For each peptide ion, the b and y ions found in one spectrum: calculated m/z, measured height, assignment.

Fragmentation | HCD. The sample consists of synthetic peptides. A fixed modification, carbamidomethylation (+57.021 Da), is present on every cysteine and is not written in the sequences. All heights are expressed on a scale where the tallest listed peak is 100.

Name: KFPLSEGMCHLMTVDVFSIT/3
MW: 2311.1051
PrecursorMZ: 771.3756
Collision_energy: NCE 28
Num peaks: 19
120.07 9 y1
233.15 20 y2
276.17 13 b2
467.25 4 y4
486.31 3 b4
594.27 6 b10^2
650.81 9 b11^2
716.33 19 b12^2
766.86 14 b13^2
816.39 13 b14^2
873.90 100 b15^2
881.46 2 y8
890.44 2 b8
923.44 64 b16^2
996.97 9 b17^2
1018.98 3 y18^2
1040.49 14 b18^2
1300.62 5 b11
1431.66 3 b12

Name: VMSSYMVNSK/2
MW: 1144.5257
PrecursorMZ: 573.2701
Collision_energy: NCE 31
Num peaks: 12
147.11 14 y1
231.12 26 b2
234.14 5 y2
318.15 2 b3
348.19 19 y3
447.26 14 y4
568.24 6 b5
578.30 15 y5
741.36 14 y6
828.39 18 y7
915.42 100 y8
1046.46 15 y9

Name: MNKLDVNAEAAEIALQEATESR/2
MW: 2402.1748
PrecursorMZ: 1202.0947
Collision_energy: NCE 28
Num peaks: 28
175.12 17 y1
374.19 30 b3
391.19 17 y3
487.27 55 b4
492.24 25 y4
563.28 39 y5
602.30 61 b5
692.32 48 y6
701.37 74 b6
815.41 22 b7
820.38 53 y7
886.45 42 b8
933.46 44 y8
1004.50 66 y9
1079.55 32 y20^2
1086.52 33 b10
1117.58 54 y10
1246.63 76 y11
1286.60 29 b12
1317.66 69 y12
1388.70 86 y13
1399.69 25 b13
1470.73 21 b14
1517.74 75 y14
1588.78 55 y15
1702.82 100 y16
1801.89 44 y17
1916.92 44 y18